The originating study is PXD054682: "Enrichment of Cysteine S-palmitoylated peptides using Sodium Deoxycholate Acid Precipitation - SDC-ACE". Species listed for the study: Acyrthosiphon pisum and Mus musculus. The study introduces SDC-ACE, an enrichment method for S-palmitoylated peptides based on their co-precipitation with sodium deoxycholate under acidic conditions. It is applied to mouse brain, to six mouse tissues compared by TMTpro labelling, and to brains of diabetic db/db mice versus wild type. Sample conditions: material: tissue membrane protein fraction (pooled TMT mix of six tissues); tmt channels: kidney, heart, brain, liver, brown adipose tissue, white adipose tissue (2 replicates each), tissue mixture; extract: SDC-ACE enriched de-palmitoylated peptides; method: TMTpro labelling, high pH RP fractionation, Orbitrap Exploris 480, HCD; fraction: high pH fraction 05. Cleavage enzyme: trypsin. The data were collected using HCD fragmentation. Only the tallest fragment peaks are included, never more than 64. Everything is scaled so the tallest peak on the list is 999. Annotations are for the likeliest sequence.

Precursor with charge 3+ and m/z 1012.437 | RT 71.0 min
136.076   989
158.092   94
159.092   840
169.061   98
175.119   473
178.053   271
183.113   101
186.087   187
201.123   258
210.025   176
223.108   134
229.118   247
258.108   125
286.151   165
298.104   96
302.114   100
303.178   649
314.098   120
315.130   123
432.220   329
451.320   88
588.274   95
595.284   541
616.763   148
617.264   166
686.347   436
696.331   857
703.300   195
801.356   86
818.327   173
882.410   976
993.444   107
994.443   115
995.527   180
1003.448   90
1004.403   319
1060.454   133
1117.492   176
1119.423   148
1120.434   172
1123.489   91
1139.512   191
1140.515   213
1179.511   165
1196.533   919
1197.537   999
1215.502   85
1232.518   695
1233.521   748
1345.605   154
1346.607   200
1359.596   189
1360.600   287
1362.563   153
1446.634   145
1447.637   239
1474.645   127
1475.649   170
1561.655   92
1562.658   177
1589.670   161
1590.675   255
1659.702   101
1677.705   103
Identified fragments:
| m/z | ion |
|---|---|
| 136.076 | Y immonium |
| 158.092 | y1-NH3 |
| 159.092 | W immonium |
| 175.119 | y1 |
| 186.087 | int GQ |
| 201.123 | a2 |
| 229.118 | b2 |
| 258.108 | int QE |
| 286.151 | y2-NH3 |
| 302.114 | int DW |
| 303.178 | y2 |
| 315.130 | int GQE |
| 432.220 | y3 |
| 595.284 | y4 |
| 616.763 | b10^2 |
| 617.264 | b10^2+i |
| 696.331 | y5 |
| 801.356 | b6 |
| 882.410 | y6 |
| 993.444 | y7-H2O |
| 994.443 | y7-H2O+i |
| 1003.448 | b8 |
| 1117.492 | b9 |
| 1139.512 | y8 |
| 1140.515 | y8+i |
| 1179.511 | y9-NH3 |
| 1196.533 | y9 |
| 1197.537 | y9+i |
| 1215.502 | b10-NH3 |
| 1232.518 | b10 |
| 1233.521 | b10+i |
| 1345.605 | b11 |
| 1346.607 | b11+i |
| 1359.596 | y10 |
| 1360.600 | y10+i |
| 1446.634 | y11 |
| 1447.637 | y11+i |
| 1474.645 | b12 |
| 1475.649 | b12+i |
| 1561.655 | y12 |
| 1589.670 | b13 |
| 1590.675 | b13+i |
Putative peptide: LDWDDRTTNDLEDSYGQEWTYEQR
Estimated confidence: firm, 99%
PTMs: none | Share of listed intensity explained: 80% | Cleavages seen: 17 of 23 | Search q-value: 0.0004 | Protein's organism: Mus musculus | Neutral mass: 3034.289 Da | Residues whose order the peaks leave open: L1-D2, W3-R6, Q17-E18